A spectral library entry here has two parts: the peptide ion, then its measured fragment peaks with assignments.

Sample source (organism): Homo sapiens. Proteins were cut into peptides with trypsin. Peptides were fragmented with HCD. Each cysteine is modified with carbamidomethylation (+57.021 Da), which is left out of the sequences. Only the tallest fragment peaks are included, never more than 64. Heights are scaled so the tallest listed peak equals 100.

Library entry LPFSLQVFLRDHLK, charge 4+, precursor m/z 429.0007
120.08   70% = immonium F
129.07   12%
129.10   45% = y1-18
130.09   35% = y1-17
147.11   54% = y1
166.09   12%
173.13   13%
183.11   20%
183.15   17% = a2
211.14   24% = b2
217.13   53% = PF-28 internal
222.63   30%
245.13   38% = PF internal
251.15   14% = HL internal
260.20   36% = y2
314.15   41% = PFS-18 internal
332.16   63% = PFS internal
340.20   16% = b3-18
358.21   19% = b3
370.71   14%
380.55   14%
384.71   13%
391.24   22% = y6^2
397.25   28% = y3
399.24   12%
417.25   26% = a4
426.23   17%
427.23   65% = b4-18
440.23   17%
445.24   100% = b4
455.77   18% = y7-18^2
456.27   19% = y7-18^2 iso1
464.77   85% = y7^2
505.30   21% = y8-18^2
505.80   28%
514.31   91% = y8^2
530.33   24% = a5
532.28   14% = FLRD internal
534.30   12%
540.32   20% = b5-18
558.33   26% = b5
560.82   17%
561.31   18%
569.33   14% = y9-18^2
569.82   89% = y9-17^2
575.35   33%
578.33   26% = y9^2
578.84   28% = y9^2 iso1
631.36   19%
668.38   13% = y5
669.34   31%
670.36   23%
678.39   22% = y11^2
678.89   29% = y11^2 iso1
686.39   12% = b6
742.39   19%
752.42   23%
768.41   34%
781.47   17% = y6
782.44   21%
800.44   15%
879.45   24%
881.50   18%
928.53   22% = y7
Estimated probability: 98%